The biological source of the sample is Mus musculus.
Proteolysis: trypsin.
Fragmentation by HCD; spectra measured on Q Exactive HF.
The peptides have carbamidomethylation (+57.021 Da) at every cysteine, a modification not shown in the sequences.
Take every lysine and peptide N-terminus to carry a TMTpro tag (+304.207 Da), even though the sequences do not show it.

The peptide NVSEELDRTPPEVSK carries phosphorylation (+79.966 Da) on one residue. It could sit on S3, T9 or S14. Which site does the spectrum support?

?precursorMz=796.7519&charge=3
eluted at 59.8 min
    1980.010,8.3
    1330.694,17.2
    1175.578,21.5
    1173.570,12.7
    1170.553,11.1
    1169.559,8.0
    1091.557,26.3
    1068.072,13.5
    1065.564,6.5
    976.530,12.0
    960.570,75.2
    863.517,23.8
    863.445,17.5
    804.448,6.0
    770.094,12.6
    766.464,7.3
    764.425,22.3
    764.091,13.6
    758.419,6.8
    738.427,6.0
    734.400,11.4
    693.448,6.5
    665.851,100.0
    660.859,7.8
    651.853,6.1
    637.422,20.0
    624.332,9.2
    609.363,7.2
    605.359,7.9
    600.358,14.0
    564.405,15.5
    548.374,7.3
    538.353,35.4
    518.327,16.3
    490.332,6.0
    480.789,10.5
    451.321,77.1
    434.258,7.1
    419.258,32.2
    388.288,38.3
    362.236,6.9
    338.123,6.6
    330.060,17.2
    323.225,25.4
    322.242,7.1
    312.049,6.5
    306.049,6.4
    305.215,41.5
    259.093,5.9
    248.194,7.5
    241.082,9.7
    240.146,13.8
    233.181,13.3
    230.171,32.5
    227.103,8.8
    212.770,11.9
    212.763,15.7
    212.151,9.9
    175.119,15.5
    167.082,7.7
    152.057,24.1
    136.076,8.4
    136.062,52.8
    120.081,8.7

T9 bears the modification, and the peptide is NVSEELDRT[+79.9663]PPEVSK. Compatible with y2 at 538.353, y5 at 863.517 and y6 at 960.570: T9. Not compatible: S14. When tested against b5 at 863.445, b6 at 976.530 and b7 at 1091.557, the placement at T9 holds and the placement at S3 does not.

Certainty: 99%
Explained peaks: 451.32 y1, 538.35 y2, 637.42 y3, 766.46 y4, 863.52 y5, 960.57 y6, 480.79 y6++, 419.26 b1, 518.33 b2, 605.36 b3, 734.40 b4, 863.45 b5, 976.53 b6, 1091.56 b7, 624.33 b8++, 600.36 y8-H3PO4++, 1330.69 b9-H3PO4, 665.85 b9-H3PO4++, 490.33 a2, 764.09 parent-H3PO4+++, 227.10 int(PE), 241.08 int(EE-H2O), 259.09 int(EE), 338.12 int(RT[+79.9663]), 305.22 whole tag, 764.43 parent-H3PO4+++ isotope